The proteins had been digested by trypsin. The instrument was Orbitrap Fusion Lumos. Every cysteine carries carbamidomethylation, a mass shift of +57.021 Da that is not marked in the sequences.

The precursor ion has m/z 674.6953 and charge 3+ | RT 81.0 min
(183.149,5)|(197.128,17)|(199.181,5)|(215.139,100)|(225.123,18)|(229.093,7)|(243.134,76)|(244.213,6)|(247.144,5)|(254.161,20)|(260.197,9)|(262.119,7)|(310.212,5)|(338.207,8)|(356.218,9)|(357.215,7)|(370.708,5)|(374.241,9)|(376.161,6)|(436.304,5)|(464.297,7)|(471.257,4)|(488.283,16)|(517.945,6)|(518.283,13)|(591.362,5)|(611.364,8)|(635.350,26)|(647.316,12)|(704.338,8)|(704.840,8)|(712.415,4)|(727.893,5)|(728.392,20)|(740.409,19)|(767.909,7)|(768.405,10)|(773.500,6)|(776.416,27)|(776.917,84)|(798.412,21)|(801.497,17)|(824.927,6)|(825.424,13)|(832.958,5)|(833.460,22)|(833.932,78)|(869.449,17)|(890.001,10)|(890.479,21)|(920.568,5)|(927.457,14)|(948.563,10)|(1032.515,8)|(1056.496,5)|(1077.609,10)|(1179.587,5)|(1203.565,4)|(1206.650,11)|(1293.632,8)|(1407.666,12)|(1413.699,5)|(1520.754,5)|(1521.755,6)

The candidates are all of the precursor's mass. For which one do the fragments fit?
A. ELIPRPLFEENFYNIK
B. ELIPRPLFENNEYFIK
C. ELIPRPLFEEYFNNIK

Chosen: C (ELIPRPLFEEYFNNIK).

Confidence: 0.99
Labelled peaks: 260.197 y(2); 374.241 y(3); 488.283 y(4); 635.350 y(5); 798.412 y(6); 927.457 y(7); 1056.496 y(8); 1203.565 y(9); 1413.699 y(11); 833.932 y(13)^2; 890.479 y(14)^2; 243.134 b(2); 356.218 b(3); 767.909 b(12)^2; 824.927 b(13)^2; 357.215 y(3)-NH3; 471.257 y(4)-NH3; 825.424 y(13)-NH3^2; 225.123 b(2)-H2O; 338.207 b(3)-H2O; 591.362 b(5)-H2O; 801.497 b(7)-H2O; 948.563 b(8)-H2O; 1077.609 b(9)-H2O; 1206.650 b(10)-H2O; 215.139 a(2); 229.093 internal NN; 254.161 internal PR; 262.119 internal FN; 376.161 internal FNN; 464.297 internal IPRP; 611.364 internal PRPLF; 740.409 internal PRPLFE; 768.405 b(12)^2 isotope